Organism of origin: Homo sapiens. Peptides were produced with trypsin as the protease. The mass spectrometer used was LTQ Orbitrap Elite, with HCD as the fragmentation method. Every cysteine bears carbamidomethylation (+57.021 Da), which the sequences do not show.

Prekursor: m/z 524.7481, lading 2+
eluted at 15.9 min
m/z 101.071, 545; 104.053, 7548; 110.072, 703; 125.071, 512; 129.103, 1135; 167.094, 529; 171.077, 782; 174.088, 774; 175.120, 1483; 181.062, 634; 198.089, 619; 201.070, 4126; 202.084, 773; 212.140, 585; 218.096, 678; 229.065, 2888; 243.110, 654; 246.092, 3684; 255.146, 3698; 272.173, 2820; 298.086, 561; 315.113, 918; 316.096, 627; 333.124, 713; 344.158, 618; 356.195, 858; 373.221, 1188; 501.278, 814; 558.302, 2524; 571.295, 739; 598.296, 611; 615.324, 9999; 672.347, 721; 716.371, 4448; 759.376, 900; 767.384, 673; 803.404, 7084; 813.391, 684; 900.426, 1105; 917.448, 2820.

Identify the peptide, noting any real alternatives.
- MNSTGGQTPR 99%

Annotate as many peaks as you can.
immonium Q at 101.071, immonium M at 104.053, internal-NS-CO at 174.088, y1 at 175.120, internal-NS at 202.084, a2 at 218.096, b2-NH3 at 229.065, internal-GGQ at 243.110, b2 at 246.092, y2-NH3 at 255.146, y2 at 272.173, b3-H2O at 315.113, b3-NH3 at 316.096, b3 at 333.124, internal-TGGQ at 344.158, y3-NH3 at 356.195, y3 at 373.221, y4 at 501.278, y5 at 558.302, y6-NH3 at 598.296, y6 at 615.324, y7 at 716.371, y8 at 803.404, y9-NH3 at 900.426, y9 at 917.448

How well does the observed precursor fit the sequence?
Against the calculated m/z of 524.7456, the error is +4.7 ppm.